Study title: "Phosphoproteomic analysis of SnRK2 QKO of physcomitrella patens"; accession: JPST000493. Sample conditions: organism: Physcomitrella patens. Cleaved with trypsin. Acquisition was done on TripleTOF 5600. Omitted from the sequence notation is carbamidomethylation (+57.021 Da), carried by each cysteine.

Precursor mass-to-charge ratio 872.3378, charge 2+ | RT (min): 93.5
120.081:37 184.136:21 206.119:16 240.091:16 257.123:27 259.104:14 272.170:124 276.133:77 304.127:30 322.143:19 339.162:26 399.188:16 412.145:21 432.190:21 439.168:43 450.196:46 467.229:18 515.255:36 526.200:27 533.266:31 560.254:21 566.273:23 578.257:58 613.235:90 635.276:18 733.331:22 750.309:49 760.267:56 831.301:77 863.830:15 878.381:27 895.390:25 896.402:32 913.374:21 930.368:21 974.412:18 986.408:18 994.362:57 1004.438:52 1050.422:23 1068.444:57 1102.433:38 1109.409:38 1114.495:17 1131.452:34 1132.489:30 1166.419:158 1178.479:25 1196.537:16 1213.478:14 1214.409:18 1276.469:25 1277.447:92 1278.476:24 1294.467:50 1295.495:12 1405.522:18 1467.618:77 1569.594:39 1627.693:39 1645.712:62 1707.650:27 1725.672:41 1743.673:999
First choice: SSFQQGDYAM[Oxidation]SSS[Phospho]PR
Certainty: 98%
Mods: oxidation on M10 and phosphorylation on S13; Precursor mass error: +0.2 ppm; Matched intensity: 46%; Cleavages seen: 12 of 14; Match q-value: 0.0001; Observed mass: 1742.661 Da; Order not fixed by the main ion series: P14-R15
Fragment ions: 120.081: immonium F, 257.123: QQ internal, 272.170: y2, 276.133: FQ internal, 304.127: b3-H2O, 322.143: b3, 432.190: b4-H2O, 439.168: y3, 450.196: b4, 515.255: y5-H3PO4, 526.200: y4, 560.254: b5-H2O, 578.257: b5, 613.235: y5, 635.276: b6, 733.331: y7-H3PO4, 750.309: b7, 760.267: y6, 831.301: y7, 863.830: precursor-NH3++, 896.402: y8-H3PO4, 913.374: b8, 930.368: y8-CH4SO, 994.362: y8, 1068.444: y10-H3PO4, 1109.409: y9, 1131.452: b10, 1166.419: y10, 1276.469: y11-H2O, 1277.447: y11-NH3, 1294.467: y11, 1405.522: y12-NH3, 1569.594: y13